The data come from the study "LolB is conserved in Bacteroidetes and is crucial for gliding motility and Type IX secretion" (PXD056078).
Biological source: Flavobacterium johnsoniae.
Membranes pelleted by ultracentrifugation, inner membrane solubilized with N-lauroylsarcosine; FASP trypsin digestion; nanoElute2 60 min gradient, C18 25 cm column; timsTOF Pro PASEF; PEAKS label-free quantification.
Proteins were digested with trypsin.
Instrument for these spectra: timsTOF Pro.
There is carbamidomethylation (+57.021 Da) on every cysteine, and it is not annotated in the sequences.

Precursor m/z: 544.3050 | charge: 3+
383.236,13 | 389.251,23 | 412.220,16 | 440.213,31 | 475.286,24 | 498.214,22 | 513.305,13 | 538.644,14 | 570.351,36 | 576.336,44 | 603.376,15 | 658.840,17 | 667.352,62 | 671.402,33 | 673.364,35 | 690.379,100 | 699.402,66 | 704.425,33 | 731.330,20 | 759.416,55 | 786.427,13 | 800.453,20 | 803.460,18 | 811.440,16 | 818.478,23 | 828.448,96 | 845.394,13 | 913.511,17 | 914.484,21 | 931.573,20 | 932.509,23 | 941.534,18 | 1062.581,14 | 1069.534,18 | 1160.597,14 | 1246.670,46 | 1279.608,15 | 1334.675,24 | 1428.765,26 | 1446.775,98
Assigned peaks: {"y4+": 475.286, "y5+": 576.336, "y6+": 690.379, "y7+": 803.460, "y8+": 932.509, "b6+": 570.351, "b7+": 699.402, "b8+": 828.448, "b9+": 941.534, "y6-NH3+": 673.364, "y7-NH3+": 786.427, "y8-H2O+": 914.484, "a8+": 800.453}
Best hit: KLALSGEELNTTINK
Probability: 0.90
Precursor mass error: -0.4 ppm | Cleavages seen: 6 of 14 | Residues whose order the peaks leave open: K1-G6, T12-K15